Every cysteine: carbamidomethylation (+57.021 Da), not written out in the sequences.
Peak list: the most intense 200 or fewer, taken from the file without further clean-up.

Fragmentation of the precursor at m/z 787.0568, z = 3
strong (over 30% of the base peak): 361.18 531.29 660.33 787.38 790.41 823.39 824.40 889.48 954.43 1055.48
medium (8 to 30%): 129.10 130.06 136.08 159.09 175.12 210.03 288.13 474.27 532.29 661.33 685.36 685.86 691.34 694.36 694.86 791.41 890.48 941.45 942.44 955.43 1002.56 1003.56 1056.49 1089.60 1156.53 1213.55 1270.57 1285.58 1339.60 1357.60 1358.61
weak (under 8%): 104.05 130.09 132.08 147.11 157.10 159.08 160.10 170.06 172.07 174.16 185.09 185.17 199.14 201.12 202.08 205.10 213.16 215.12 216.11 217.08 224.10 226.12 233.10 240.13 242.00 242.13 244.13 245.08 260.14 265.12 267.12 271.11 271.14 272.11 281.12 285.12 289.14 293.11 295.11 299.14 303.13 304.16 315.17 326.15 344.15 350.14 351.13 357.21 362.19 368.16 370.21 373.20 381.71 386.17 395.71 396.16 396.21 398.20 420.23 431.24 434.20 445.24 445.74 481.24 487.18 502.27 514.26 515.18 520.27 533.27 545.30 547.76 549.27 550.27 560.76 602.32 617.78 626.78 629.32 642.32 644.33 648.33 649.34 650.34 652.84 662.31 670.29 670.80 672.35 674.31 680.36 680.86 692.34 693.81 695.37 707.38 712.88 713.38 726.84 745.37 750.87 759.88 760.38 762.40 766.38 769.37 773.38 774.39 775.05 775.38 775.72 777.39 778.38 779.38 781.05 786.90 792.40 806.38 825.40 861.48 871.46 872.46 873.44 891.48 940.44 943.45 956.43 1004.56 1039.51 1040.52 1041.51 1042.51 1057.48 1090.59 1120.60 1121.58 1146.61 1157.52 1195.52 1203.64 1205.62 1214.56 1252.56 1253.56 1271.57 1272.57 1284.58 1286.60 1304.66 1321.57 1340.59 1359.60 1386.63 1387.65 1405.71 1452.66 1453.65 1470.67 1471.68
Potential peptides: {"KDLYGNVVLSGGTTMYEGIGER": "99%"}
Calculated mass: 2358.1526 Da
Mass error: -1.7 ppm
Bond coverage: 19 of 21
From protein: Actin (ACT1, P53476)
Location: 292-313
Protein's organism: Toxoplasma gondii
Assigned peaks: y1 (175.12), y2 (304.16), y3 (361.18), y4 (474.27), y5 (531.29), y6 (660.33), y7 (823.39), y8 (954.43), y9 (1055.48), y10 (1156.53), y11 (1213.55), y12 (1270.57), y13 (1357.60), y14 (1470.67), b2 (244.13), b3 (357.21), b4 (520.27), b6 (691.34), b7 (790.41), b7++ (395.71), b8 (889.48), b8++ (445.24), b9 (1002.56), b10 (1089.60), b10++ (545.30), b11 (1146.61), b12 (1203.64), b12++ (602.32), b13++ (652.84), y5-NH3 (514.26), y6-H2O (642.32), y12-H2O (1252.56), y12-H2O++ (626.78), y13-H2O (1339.60), y13-H2O++ (670.29), y14-H2O++ (726.84), b2-H2O (226.12), b6-NH3 (674.31), b7-NH3 (773.38), b8-H2O (871.46), b8-NH3 (872.46), b13-NH3++ (644.33), b14-H2O++ (694.36), b15-H2O++ (759.88), b15-NH3++ (760.38), a8 (861.48), p-H2O+++ (781.05), int. GT (159.08), int. GN (172.07), int. VL-CO (185.17), int. VV (199.14), int. LS (201.12), int. SGG (202.08), int. TM-CO (205.10), int. VL (213.16), int. TM (233.10), int. YE-CO (265.12), int. MY-CO (267.12), int. GNV (271.14), int. YE (293.11), int. MY (295.11), int. SGGT (303.13), int. LSGG (315.17), int. YEG (350.14), int. GNVV (370.21), int. YGNV (434.20), immonium M (104.05), immonium Y (136.08), y3 M+1 (362.19), b7++ M+1 (396.21), b8++ M+1 (445.74), y5 M+1 (532.29), y6 M+1 (661.33), y13-H2O++ M+1 (670.80), b6 M+1 (692.34), b14-H2O++ M+1 (694.86), b7-NH3 M+1 (774.39), b7 M+1 (791.41), y7 M+1 (824.40), y7 M+2 (825.40), b8 M+1 (890.48), b8 M+2 (891.48), y8 M+1 (955.43), b9 M+1 (1003.56), y9 M+1 (1056.49), y9 M+2 (1057.48), b10 M+1 (1090.59), y11 M+1 (1214.56), y12-H2O M+1 (1253.56), y12 M+1 (1271.57), y12 M+2 (1272.57), y13 M+1 (1358.61), y14 M+1 (1471.68)

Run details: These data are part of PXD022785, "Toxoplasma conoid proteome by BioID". Organism of origin: Toxoplasma gondii RH. Recorded for this sample: strain: RH Δku80 TATi; material: tachyzoites; treatment: biotin; dose: 150 µM; time: 24 h; medium: ED1 medium in human foreskin fibroblasts; extract: streptavidin pulldown. Protein cleavage by trypsin. Recorded on Q Exactive.